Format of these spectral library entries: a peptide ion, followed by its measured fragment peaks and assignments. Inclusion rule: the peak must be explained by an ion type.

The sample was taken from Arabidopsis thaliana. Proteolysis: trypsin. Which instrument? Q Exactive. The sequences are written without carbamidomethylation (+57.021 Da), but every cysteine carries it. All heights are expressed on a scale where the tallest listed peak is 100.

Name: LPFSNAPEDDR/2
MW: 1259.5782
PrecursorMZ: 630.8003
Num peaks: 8
332.166 16 PFS internal
565.251 20 y10-H2O++
574.263 59 y10++
702.303 18 y6
816.358 20 y7
903.388 100 y8
1050.446 95 y9
1147.520 19 y10
Match confidence: confident, 99%

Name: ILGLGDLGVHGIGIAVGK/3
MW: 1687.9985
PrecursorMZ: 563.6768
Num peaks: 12
374.247 13 y4
504.308 7 y11++
618.364 5 y13++
646.873 45 y14++
657.436 5 y7
714.457 29 y8
722.914 11 y16-H2O++
731.923 100 y16++
788.470 43 y17++
851.515 45 y9
950.575 7 y10
1007.606 34 y11
Match confidence: confident, 99%

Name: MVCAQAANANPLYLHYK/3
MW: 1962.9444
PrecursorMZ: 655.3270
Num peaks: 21
391.139 10 b3
431.174 10 CAQA internal
447.230 21 y3
467.270 17 y7++
560.328 15 y4
624.353 14 PLYLH internal
661.289 12 b6
715.294 4 b7-NH3
723.386 30 y5
732.322 6 b7
743.389 4 y13-NH3++
787.426 15 y14++
819.426 5 y6-NH3
836.478 15 y6
846.357 5 b8
933.524 100 y7
1047.574 22 y8
1118.608 13 y9
1232.645 25 y10
1303.682 23 y11
1374.726 17 y12
Match confidence: confident, 99%

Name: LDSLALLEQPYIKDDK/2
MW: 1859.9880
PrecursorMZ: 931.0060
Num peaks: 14
316.156 28 b3
377.162 13 y3
387.191 14 DSLA internal
482.256 9 b5-H2O
500.271 24 b5
505.262 16 y4
613.362 18 b6
618.349 8 y5
878.470 66 y7
989.494 13 y8-NH3
1117.537 12 y9-H2O
1135.567 45 y9
1248.657 100 y10
1361.736 75 y11
Match confidence: confident, 98%